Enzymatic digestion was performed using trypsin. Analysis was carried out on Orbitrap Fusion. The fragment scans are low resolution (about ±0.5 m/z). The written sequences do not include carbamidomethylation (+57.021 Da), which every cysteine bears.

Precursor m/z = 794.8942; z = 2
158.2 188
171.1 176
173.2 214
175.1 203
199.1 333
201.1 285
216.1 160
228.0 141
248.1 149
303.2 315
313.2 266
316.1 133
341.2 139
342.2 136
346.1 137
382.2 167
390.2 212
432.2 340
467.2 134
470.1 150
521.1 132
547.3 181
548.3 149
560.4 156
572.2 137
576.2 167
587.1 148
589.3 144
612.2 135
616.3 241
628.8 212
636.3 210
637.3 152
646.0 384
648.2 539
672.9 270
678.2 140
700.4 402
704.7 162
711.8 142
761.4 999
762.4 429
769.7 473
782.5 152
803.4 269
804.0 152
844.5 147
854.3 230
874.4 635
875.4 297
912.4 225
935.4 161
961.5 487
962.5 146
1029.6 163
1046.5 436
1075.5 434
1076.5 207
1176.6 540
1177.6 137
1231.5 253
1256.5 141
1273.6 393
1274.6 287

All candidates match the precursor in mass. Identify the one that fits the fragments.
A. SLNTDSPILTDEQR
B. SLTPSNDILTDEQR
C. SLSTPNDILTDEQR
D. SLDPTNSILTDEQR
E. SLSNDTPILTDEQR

SLDPTNSILTDEQR (D).

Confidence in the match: 99%
Explained peaks:
y6	761.4
y7	874.4
y10	1176.6
y5	648.2
y8	961.5
y9	1075.5
y6 isotope	762.4
y11	1273.6
y3	432.2
y2	303.2
y7 isotope	875.4
y11 isotope	1274.6
b2	201.1
a2	173.2
y9 isotope	1076.5
y1	175.1
y4	547.3
y8 isotope	962.5
y10 isotope	1177.6
b3	316.1